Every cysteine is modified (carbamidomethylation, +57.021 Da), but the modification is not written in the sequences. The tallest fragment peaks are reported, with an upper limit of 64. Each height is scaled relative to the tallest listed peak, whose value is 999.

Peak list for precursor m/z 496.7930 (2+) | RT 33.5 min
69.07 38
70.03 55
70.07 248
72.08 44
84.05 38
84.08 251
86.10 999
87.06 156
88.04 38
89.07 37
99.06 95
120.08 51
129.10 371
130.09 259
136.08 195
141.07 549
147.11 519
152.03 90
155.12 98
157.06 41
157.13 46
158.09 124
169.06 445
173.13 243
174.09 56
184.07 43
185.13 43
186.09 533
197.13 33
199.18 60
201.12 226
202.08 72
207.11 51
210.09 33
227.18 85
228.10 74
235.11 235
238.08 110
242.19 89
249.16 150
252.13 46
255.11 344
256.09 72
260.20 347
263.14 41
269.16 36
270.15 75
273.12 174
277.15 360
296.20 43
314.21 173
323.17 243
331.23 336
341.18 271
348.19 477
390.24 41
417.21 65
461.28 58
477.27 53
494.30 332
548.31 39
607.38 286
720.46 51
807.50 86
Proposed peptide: ANSIIYALK
Confidence: 50%
Other possibilities: ANSILYALK, probability 50%
These differ only by I and L, which have the same mass.
Peak identities, assuming the first: 84.08: Imm-K-NH3, 86.10: Imm-L/I, 87.06: Imm-N, 129.10: y1-H2O+, 130.09: y1-NH3+, 136.08: Imm-Y, 147.11: y1+, 157.13: internal-AL-CO, 158.09: a2+, 169.06: b2-NH3+, 173.13: internal-SI-CO, 174.09: internal-NS-CO, 184.07: internal-NS-H2O, 185.13: internal-AL, 186.09: b2+, 199.18: internal-II-CO, 201.12: internal-SI, 202.08: internal-NS, 207.11: internal-YA-CO, 227.18: internal-II, 235.11: internal-YA, 242.19: y2-H2O+, 249.16: internal-IY-CO, 255.11: b3-H2O+, 256.09: b3-NH3+, 260.20: y2+, 273.12: b3+, 277.15: internal-IY, 314.21: y3-NH3+, 331.23: y3+, 348.19: internal-IYA, 390.24: internal-IIY, 461.28: y8++, 477.27: y4-NH3+, 494.30: y4+, 607.38: y5+, 720.46: y6+, 807.50: y7+

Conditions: Digestion of the proteins employed trypsin. Spectra were acquired by HCD fragmentation.